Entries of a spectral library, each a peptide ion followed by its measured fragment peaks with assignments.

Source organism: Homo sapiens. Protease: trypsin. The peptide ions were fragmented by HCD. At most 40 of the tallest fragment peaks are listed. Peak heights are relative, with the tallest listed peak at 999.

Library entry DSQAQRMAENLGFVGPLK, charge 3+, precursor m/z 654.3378
101.0715 302 imm. Q
120.0811 149 imm. F
129.1025 96 y1-H2O
130.0865 74 y1-NH3
136.0759 200
147.1129 181 y1
155.0817 84 internal GP
173.1285 75
175.0716 229 a2
185.0560 95 b2-H2O
200.1397 82
201.1237 85
203.0667 137 b2
249.1600 204
277.1549 146
313.1147 151 b3-H2O
331.1248 106 b3
343.6649 105 b6++
348.1929 69
357.2497 212 y3
371.1879 83
402.1628 87 b4
414.2716 567 y4
513.3401 292 y5
581.3147 69
622.7888 101 b11++
660.4097 189 y6
686.3233 106 b6
716.8973 72
717.4302 999 y7
771.9109 80 y14-NH3++
780.4236 159 y14++
807.4296 142 y15-NH3++
815.9413 350 y15++
830.5140 148 y8
879.9696 91 y16++
888.4001 123 b8
944.5564 141 y9
1017.4411 134 b9
1131.4869 146 b10
ID confidence: 99%

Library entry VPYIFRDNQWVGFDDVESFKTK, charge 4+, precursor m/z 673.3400
120.0817 502 imm. F
129.1030 297 y1-H2O
130.0659 242
136.0766 176 imm. Y
159.0926 652 imm. W
169.1345 195 a2
177.1029 162
197.1293 186 b2
233.1297 309 internal PY-CO
248.1621 170 y2
261.1248 229 internal PY
361.1984 167 y6-H2O++
376.2575 173 y3
419.7402 142 y7++
435.1535 192 internal GFDD
517.7595 183
523.3306 146 y4
567.2925 129 b9++
596.8011 232
610.3591 706 y5
610.7987 244
636.8143 209 y11++
646.3356 238
648.5737 238 y21++++
648.8223 282 y21++++ isotope
660.3368 292 b10++
686.3514 147 y12++
688.8413 135
721.3935 200 y6-H2O
739.4015 999 y6
838.4694 185 y7
877.4041 228
926.9370 174 b15++
937.4562 241
953.4954 209 y8
1034.5125 270
1068.5244 249 y9
1133.5778 203 b9
1272.6182 534 y11
1319.6636 188 b10
ID confidence: 99%

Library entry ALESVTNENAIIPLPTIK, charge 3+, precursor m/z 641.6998
102.0556 78 imm. E
120.0812 75
129.1024 116 y1-H2O
130.0866 70 y1-NH3
147.1130 211 y1
155.0821 82
157.1339 321 a2
173.0923 112
173.1285 68 internal VT-CO
183.0776 65
183.1497 91 internal IP-CO
185.1287 229 b2
199.1076 62 internal PT
201.0874 164
201.1237 80 internal VT
211.1441 96 internal IP
244.0927 59 internal NE
260.1974 70 y2
294.1806 72
314.1705 80 b3
334.7206 158 y6++
440.2879 86 y4-H2O
458.2980 486 y4
530.2167 75
609.3430 66
624.8213 61
625.3186 63
668.4354 999 y6
675.3482 107
710.8660 182
761.3902 168
781.5188 326 y7
787.3899 62
804.9056 217
805.4044 242
861.9512 75
894.6060 86 y8
958.4553 65 b9
1012.4519 79 b10-NH3
1029.4855 199 b10
ID confidence: 99%

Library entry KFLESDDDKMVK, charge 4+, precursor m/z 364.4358
120.0813 112 imm. F
129.1026 999 y1-H2O
130.0502 91
130.0866 245 y1-NH3
147.1131 330 y1
149.0241 50
157.0611 104
171.0768 43
175.0718 72 internal SD-CO
197.1655 140
203.0668 143 internal SD
226.1197 43
231.1498 84
233.1653 51
244.1308 43 internal DK
246.1818 134 y2
258.1605 105 b2-H2O
259.1446 62 b2-NH3
276.1709 216 b2
310.6762 165 y5++
351.4247 48
361.2623 43 a3
368.1903 116 y6++
371.2447 193 b3-H2O
372.2394 54
377.2219 153 y3
389.2549 277 b3
425.7018 194 y7++
460.7157 45
469.2197 313 y8++
490.1974 53 internal DDKM
505.3178 82 y4
515.7305 74
524.7358 158 y9-H2O++
620.3436 113 y5
692.2629 48
735.3672 110 y6
785.2825 52
803.2911 61
850.4028 51 y7
ID confidence: 99%

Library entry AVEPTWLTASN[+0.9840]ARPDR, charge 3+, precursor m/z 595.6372
129.1027 189
130.0657 85
130.0868 77
136.0761 183
143.1182 674 a2
147.1132 106
159.0919 263 imm. W
170.1176 184
171.1131 519 b2
175.1194 324 y1
199.1079 128 internal PT
200.1397 315
201.1236 96
217.1372 111
228.1346 98
260.1397 118 internal TW-CO
288.1347 96 internal TW
307.6729 644 y5++
365.1860 77 y6++
385.1860 76 internal PTW
440.2277 104 internal N[+0.9840]ARP
468.2257 128
494.7453 498 y9++
495.9224 104 y13+++
530.7899 121
551.2872 493 y10++
578.3165 498
586.3305 76
597.3570 203
614.3383 178 y5
644.3257 419 y11++
694.8513 300 y12++
734.3730 113 y13-H2O++
734.8688 159 y13-NH3++
743.3774 999 y13++
798.8922 259 y14-H2O++
807.8961 169 y14++
848.4274 112 y15-H2O++
961.5227 169
1150.7203 98
ID confidence: 99%

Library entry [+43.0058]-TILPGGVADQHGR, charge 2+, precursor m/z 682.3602
110.0716 149 imm. H
126.1279 55
127.1252 49
127.1312 101
128.1344 105
129.1316 62
129.1379 115
130.1350 125
130.1412 195
145.0606 44 b1
155.0811 57 internal PG
158.1172 55
187.1444 36
212.1028 108 internal PGG
212.1387 107
230.1502 34 a2
230.1700 162
232.1409 38 y2
239.1060 49
240.1228 57
240.1341 999 b2-H2O
248.1808 67
258.1448 348 b2
311.1715 50 internal PGGV
369.1990 38 y3
371.2271 58 b3
497.2543 388 y4
497.7478 179
514.2669 37
562.3712 33
576.5318 34
589.2762 40
618.9216 37
650.8499 42
881.4769 41
896.4347 211 y9
976.4618 67 y10-NH3
993.4869 530 y10
1121.9016 38
1261.9086 37
ID confidence: 99%